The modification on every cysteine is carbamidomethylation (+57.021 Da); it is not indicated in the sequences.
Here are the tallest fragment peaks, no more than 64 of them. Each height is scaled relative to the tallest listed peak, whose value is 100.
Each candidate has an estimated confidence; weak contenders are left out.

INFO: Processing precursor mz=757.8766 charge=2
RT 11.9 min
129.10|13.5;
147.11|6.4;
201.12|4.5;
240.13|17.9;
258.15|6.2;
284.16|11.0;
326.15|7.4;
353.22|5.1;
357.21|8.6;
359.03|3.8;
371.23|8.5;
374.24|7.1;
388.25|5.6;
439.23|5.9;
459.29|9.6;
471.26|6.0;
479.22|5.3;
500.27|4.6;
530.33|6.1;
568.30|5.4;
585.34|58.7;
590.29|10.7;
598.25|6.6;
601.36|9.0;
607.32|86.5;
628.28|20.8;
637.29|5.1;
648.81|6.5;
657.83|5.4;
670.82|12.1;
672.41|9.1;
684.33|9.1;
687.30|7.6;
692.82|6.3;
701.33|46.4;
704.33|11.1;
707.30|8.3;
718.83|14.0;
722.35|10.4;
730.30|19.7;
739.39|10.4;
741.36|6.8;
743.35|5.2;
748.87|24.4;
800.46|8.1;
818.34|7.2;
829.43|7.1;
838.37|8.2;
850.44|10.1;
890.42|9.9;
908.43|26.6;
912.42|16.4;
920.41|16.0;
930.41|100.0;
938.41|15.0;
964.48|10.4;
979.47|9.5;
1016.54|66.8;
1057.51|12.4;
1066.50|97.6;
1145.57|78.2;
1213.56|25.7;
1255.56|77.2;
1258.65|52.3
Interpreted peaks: 129.10 is y1-H2O, 147.11 is y1, 201.12 is b2, 240.13 is int EK-H2O, 258.15 is int EK, 284.16 is b3-H2O, 326.15 is int PNN, 357.21 is y3-NH3, 374.24 is y3, 439.23 is int PNNI, 471.26 is y4-NH3, 568.30 is y5-NH3, 585.34 is y5, 628.28 is b11^2, 648.81 is y11-H2O^2, 657.83 is y11^2, 692.82 is y12-NH3^2, 701.33 is y12^2, 704.33 is y6-H2O, 722.35 is y6, 748.87 is precursor-H2O^2, 850.44 is y7, 912.42 is b8-H2O, 930.41 is b8, 979.47 is y8, 1066.50 is y9, 1213.56 is y10, 1255.56 is b11
Match: ISTFSEKDPNNIK and a sodium ion in place of a proton (+21.982 Da), position not fixed by the fragments (90%)
Neutral mass: 1513.739 Da

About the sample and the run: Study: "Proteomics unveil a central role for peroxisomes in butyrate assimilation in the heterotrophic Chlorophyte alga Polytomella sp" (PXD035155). organism=Polytomella sp. SAG 198.80. The sample: strain: SAG 198.80; material: cells; medium: HBP medium with butyrate (1 gC/L); time: exponential growth phase. The protease here was trypsin. The instrument in this experiment was Q Exactive HF.